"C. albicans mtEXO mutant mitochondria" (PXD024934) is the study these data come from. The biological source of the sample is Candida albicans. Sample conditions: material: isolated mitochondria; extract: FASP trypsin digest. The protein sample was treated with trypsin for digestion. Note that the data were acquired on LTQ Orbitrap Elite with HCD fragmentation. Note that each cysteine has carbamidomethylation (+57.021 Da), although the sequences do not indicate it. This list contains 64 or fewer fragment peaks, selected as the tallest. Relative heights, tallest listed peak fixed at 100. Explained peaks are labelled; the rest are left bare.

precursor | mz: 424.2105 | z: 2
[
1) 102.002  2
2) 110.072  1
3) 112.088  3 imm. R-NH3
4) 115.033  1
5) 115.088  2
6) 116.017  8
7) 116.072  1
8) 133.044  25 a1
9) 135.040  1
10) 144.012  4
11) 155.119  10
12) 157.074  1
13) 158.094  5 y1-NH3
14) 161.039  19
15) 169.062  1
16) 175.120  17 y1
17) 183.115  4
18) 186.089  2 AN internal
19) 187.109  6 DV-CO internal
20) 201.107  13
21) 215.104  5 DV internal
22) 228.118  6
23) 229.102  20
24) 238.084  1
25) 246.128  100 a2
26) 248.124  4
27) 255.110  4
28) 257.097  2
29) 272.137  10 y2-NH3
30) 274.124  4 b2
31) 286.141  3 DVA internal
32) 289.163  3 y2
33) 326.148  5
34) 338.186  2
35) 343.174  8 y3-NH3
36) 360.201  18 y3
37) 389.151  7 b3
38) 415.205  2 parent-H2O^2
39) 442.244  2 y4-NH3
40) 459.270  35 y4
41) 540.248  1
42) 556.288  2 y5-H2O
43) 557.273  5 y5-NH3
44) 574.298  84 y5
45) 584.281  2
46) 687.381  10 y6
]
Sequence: CIDVANR (confidence 99%)
Chemical formula: C33H58N12O12S
Error: +5.5 ppm
Intensity explained: 76%
Bond coverage: 6 of 6
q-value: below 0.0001